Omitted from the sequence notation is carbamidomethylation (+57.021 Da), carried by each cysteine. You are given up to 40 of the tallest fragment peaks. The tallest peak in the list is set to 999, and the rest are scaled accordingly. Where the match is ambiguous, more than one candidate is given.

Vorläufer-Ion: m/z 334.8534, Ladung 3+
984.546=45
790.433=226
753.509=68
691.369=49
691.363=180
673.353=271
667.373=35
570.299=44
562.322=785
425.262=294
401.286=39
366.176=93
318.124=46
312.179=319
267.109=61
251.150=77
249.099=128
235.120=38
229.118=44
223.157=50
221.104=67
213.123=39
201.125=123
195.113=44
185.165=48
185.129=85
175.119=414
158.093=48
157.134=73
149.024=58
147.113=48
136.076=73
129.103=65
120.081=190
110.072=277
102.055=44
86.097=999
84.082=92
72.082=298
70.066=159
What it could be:
#1 (+27.99)-ALVEHIHR: 0.85
PTMs: formylation on the N-terminus; Mass error: -2.3 ppm; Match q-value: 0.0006; Residues whose order the peaks leave open: A1-L2
Fragment annotation:
984.546=45 none
790.433=226 y6
753.509=68 none
691.369=49 none
691.363=180 y5
673.353=271 none
667.373=35 none
570.299=44 none
562.322=785 y4
425.262=294 y3
401.286=39 none
366.176=93 internal VEH
318.124=46 none
312.179=319 y2
267.109=61 internal EH
251.150=77 internal HI
249.099=128 internal EH-H2O
235.120=38 none
229.118=44 internal VE
223.157=50 internal HI-CO
221.104=67 none
213.123=39 b2
201.125=123 internal VE-CO
195.113=44 b2-H2O
185.165=48 none
185.129=85 a2
175.119=414 y1
158.093=48 y1-NH3
157.134=73 none
149.024=58 none
147.113=48 none
136.076=73 none
129.103=65 none
120.081=190 none
110.072=277 H immonium
102.055=44 E immonium
86.097=999 L/I immonium
84.082=92 none
72.082=298 V immonium
70.066=159 none

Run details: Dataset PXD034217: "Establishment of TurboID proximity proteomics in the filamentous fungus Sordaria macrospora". This sample is of Sordaria macrospora origin. Digestion protease: trypsin. Measured on Q Exactive HF. Charge deconvolution was applied to those fragments whose charge was readable.